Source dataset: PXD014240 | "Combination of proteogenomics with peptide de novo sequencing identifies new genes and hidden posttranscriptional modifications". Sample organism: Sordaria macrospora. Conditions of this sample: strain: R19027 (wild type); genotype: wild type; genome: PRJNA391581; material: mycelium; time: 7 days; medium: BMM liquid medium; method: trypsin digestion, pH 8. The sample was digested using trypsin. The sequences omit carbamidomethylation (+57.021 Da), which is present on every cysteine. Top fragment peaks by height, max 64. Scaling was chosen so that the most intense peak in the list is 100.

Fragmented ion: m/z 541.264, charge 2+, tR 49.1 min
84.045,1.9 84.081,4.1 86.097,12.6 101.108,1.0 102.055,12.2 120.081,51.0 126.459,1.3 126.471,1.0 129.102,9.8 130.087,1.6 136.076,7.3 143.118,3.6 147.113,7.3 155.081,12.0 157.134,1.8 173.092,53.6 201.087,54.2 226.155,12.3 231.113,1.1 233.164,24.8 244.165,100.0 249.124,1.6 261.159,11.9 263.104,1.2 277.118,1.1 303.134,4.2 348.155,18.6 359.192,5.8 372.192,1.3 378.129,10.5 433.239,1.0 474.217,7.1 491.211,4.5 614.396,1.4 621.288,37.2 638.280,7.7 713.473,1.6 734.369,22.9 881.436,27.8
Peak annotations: 147.11 y1 +K | 244.17 y2 +P | 359.19 y3 +D | 474.22 y4 +D | 621.29 y5 +F | 734.37 y6 +L | 881.44 y7 +F | 201.09 b2 +AE | 348.16 b3 +F | 129.10 y1-H2O | 130.09 y1-NH3 | 226.16 y2-H2O | 173.09 a2 | 233.16 FL-CO internal | 249.12 EF-CO internal | 261.16 FL internal | 263.10 FD internal | 277.12 EF internal | 378.13 FDD internal | 491.21 LFDD internal | 84.05 imm. E-H2O | 84.08 imm. K-NH3 | 86.10 imm. L/I | 101.11 imm. K | 102.06 imm. E | 120.08 imm. F
Best candidate: AEFLFDDPK
Est. probability: 99%
Lower-ranked matches: none
Modifications: none
Matched intensity: 92%
Backbone bonds with an ion: 7 of 8
From protein: Clp R domain-containing protein (SMACR_08097, A0A8S8ZQW4)
Organism: Sordaria macrospora
Termini: one end was not made by the enzyme